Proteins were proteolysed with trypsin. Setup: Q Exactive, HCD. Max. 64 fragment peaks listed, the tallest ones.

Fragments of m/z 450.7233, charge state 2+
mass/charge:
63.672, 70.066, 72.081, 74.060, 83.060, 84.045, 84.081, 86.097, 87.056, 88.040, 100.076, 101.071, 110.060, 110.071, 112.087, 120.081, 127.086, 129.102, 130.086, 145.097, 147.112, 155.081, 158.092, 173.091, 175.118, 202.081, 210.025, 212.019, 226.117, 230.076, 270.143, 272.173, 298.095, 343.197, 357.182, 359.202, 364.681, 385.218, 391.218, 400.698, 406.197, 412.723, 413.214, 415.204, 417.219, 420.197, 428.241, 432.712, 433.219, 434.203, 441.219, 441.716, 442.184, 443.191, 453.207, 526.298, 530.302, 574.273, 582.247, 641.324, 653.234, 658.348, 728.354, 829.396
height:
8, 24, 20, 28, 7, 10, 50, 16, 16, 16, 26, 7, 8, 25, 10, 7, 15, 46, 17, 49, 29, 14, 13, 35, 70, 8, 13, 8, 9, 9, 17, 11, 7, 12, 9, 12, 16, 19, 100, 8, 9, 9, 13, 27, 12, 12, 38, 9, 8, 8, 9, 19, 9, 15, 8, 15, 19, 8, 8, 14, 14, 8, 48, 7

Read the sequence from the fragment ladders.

Precursor at m/z 450.7233 and 2+, hence neutral mass 899.432 Da.

The y ions, taken from the C-terminus, build up from water plus a proton (19.018):
y1 147.112: +128.094 = K
y3 413.214: +266.102 = a gap, perhaps E + H
y4 526.298: +113.084 = L/I
y5 641.324: +115.026 = D
y6 728.354: +87.030 = S
y7 829.396: +101.042 = T
Mass difference, last y ion to MH+: 71.04 = A

Reading, N- to C-terminus: ATSDL[266.102]K (unresolved stretches are given as masses). Leu and Ile weigh the same, so both are written L.

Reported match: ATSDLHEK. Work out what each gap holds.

HE weighs 266.102, for the gap of 266.102.
The peptide's calculated mass is 899.435 Da.

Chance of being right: 0.99
Peaks accounted for:
m/z 74.06: imm(T)
m/z 84.05: imm(E-H2O)
m/z 84.08: imm(K-NH3)
m/z 86.10: imm(L/I)
m/z 88.04: imm(D)
m/z 110.07: imm(H)
m/z 129.10: y1-H2O
m/z 130.09: y1-NH3
m/z 145.10: a2
m/z 147.11: y1
m/z 155.08: b2-H2O
m/z 173.09: b2
m/z 364.68: y6++
m/z 406.20: y7-H2O++
m/z 413.21: y3
m/z 415.20: y7++
m/z 441.72: p-H2O++
m/z 453.21: internal-SDLH
m/z 526.30: y4
m/z 641.32: y5
m/z 728.35: y6
m/z 829.40: y7